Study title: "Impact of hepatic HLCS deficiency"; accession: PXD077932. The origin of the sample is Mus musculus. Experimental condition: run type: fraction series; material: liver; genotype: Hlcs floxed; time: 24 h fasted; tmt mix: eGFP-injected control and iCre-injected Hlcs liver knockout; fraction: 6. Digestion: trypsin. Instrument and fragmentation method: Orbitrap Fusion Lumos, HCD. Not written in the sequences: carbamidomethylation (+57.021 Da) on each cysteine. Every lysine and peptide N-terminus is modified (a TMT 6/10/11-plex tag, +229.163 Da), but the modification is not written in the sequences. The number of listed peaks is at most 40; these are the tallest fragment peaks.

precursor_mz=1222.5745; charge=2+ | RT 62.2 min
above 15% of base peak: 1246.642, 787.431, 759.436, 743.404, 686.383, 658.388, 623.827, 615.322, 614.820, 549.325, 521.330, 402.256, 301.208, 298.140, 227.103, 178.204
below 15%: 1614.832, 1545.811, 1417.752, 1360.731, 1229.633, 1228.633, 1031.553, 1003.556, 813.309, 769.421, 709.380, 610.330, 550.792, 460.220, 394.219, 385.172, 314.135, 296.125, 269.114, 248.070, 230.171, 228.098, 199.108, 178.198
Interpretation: ATFHTPFSQLGQSPEACSSY, probability 90%
Modifications: only the fixed ones | Chemical formula: C105[13C]4H159N26[15N]O35S | Theoretical neutral mass: 2443.1317 Da | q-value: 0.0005 | Protein: Enoyl-CoA delta isomerase 2 (Eci2, Q9WUR2) | Neutral mass: 2443.134 Da | Termini: one end was not made by the enzyme
Fragment assignments: 199.108 -> internal TP, 227.103 -> internal PE, 230.171 -> intact tag, 248.070 -> internal CS, 269.114 -> y2, 296.125 -> internal SPE-H2O, 298.140 -> internal PEA, 301.208 -> b1, 314.135 -> internal SPE, 385.172 -> internal SPEA, 402.256 -> b2, 460.220 -> internal PFSQ, 521.330 -> a3, 549.325 -> b3, 658.388 -> a4, 686.383 -> b4, 759.436 -> a5, 769.421 -> b5-H2O, 787.431 -> b5, 813.309 -> y7, 1003.556 -> a7, 1031.553 -> b7, 1228.633 -> b9-H2O, 1229.633 -> b9-H2O 13C, 1246.642 -> b9